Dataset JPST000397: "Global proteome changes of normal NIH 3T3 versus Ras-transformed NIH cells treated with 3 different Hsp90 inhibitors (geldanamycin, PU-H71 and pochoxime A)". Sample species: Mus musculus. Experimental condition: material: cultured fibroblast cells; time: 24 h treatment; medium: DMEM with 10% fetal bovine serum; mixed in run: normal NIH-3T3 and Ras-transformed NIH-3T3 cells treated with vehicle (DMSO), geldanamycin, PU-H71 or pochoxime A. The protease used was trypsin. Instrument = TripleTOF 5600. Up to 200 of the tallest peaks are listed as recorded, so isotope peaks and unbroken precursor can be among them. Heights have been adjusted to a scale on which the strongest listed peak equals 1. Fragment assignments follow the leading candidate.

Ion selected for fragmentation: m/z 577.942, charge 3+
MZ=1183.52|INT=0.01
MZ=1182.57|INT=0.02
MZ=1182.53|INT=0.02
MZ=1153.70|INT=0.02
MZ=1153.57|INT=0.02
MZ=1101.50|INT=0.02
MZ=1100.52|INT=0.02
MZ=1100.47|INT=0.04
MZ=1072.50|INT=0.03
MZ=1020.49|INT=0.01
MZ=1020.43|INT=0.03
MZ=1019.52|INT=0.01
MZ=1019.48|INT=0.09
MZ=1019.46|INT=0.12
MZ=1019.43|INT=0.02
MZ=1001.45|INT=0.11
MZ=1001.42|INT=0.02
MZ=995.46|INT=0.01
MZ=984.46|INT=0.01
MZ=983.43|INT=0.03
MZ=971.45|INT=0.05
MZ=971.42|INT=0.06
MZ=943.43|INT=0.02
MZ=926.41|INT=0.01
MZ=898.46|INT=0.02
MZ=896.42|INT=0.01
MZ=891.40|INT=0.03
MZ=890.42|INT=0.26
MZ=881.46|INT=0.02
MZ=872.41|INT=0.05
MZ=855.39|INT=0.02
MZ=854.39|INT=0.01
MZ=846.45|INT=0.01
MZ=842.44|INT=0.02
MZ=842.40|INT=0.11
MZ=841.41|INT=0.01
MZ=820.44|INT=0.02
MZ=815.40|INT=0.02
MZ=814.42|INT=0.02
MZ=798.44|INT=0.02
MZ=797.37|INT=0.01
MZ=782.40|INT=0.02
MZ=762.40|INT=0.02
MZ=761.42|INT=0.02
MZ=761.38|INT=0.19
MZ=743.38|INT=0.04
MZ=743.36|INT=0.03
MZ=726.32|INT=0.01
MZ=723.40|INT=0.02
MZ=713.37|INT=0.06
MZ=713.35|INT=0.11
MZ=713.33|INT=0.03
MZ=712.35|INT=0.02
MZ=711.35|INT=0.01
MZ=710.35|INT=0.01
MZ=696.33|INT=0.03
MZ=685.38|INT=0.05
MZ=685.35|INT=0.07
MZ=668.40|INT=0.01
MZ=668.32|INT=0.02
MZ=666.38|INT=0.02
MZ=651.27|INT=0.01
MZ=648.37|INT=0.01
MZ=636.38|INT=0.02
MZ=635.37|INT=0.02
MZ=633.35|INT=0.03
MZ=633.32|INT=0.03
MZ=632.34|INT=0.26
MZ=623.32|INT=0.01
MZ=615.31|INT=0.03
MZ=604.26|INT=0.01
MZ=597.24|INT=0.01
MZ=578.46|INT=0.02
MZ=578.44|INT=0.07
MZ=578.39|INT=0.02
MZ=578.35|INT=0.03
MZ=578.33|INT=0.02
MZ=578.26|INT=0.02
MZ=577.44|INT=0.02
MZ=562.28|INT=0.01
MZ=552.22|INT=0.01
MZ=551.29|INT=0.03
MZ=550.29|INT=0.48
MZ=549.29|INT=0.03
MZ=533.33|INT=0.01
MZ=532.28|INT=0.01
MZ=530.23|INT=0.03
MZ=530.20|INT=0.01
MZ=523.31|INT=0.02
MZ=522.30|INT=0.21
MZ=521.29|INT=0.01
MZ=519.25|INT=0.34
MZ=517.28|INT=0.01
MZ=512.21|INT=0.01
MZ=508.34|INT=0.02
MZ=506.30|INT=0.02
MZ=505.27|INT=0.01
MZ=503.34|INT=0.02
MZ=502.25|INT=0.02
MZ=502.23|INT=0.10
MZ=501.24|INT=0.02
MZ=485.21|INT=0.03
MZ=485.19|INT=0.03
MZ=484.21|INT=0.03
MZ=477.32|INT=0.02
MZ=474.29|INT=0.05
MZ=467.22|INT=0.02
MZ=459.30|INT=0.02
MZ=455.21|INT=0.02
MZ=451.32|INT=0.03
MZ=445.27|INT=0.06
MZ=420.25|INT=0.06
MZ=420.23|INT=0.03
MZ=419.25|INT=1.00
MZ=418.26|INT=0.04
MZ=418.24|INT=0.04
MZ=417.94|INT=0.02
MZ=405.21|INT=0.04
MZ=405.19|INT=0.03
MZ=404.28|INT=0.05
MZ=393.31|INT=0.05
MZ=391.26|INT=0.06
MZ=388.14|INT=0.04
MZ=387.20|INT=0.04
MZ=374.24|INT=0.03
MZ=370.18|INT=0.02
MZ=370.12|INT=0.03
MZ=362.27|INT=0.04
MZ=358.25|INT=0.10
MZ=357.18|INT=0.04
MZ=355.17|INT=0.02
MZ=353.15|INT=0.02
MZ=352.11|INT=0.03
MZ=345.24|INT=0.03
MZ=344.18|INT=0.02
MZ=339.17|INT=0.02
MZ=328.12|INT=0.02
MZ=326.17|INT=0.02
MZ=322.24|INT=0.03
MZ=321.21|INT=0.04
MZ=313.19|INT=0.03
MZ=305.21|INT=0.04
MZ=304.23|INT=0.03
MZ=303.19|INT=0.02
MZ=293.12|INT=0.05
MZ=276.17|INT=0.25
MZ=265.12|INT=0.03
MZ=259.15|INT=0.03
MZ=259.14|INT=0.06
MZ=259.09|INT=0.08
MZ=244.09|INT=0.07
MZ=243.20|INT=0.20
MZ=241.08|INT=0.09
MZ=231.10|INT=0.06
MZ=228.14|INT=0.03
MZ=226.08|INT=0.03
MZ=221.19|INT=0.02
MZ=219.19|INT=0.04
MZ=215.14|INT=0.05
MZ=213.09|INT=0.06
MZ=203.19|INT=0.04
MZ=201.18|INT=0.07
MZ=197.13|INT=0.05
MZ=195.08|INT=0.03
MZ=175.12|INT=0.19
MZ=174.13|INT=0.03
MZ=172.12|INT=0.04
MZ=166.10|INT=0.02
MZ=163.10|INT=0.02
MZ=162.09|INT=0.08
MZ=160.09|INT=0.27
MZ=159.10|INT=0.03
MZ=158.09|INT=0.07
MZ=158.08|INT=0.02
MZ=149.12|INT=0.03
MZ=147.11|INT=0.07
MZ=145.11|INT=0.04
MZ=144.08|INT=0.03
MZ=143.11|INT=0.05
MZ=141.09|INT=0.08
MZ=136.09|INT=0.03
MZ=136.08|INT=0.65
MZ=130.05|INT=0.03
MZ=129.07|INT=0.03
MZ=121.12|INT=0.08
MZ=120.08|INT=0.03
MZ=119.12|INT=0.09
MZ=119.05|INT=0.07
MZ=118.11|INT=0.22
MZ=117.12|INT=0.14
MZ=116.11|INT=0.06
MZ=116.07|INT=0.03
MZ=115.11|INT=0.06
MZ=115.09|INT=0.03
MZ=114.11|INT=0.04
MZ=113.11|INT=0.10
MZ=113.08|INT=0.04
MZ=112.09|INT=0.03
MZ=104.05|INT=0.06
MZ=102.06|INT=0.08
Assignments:
mz,ion
102.06,imm. E
104.05,imm. M
112.09,imm. R-NH3
113.11,reporter
114.11,reporter
115.11,reporter
116.11,reporter
117.12,reporter
118.11,reporter
119.12,reporter
121.12,reporter
136.08,imm. Y
158.09,y1-NH3
175.12,y1
213.09,internal ET-H2O
228.14,internal IN
231.10,internal ET
244.09,internal NE
259.09,internal EE
259.14,y2-NH3
276.17,y2
305.21,tag ion
370.12,internal EEE-H2O
387.20,y3-H2O
388.14,internal EEE
391.26,a1
405.21,y3
419.25,b1
420.25,b1 iso1
501.24,y4-H2O
502.23,y4-NH3
519.25,y4
522.30,a2
523.31,a2 iso1
532.28,b2-H2O
550.29,b2
615.31,y5-NH3
632.34,y5
633.35,y5 iso1
685.38,a3
696.33,b3-NH3
713.35,b3
743.36,y6-H2O
761.38,y6
842.40,b4
872.41,y7-H2O
890.42,y7
971.45,b5
1001.45,y8-H2O
1019.46,y8
1100.47,b6
1182.53,y9
Leading candidate: [iTRAQ8plex]-NMYEEEINETR, 99%
Modifications: an iTRAQ 8-plex tag on the N-terminus; Monoisotopic mass: 1730.8088 Da; Backbone bonds with an ion: 10 of 10; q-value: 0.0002; Source protein: Lamin-B1 (Lmnb1, P14733); Location: 211-221; Organism: Mus musculus; Residues the ladder does not order: none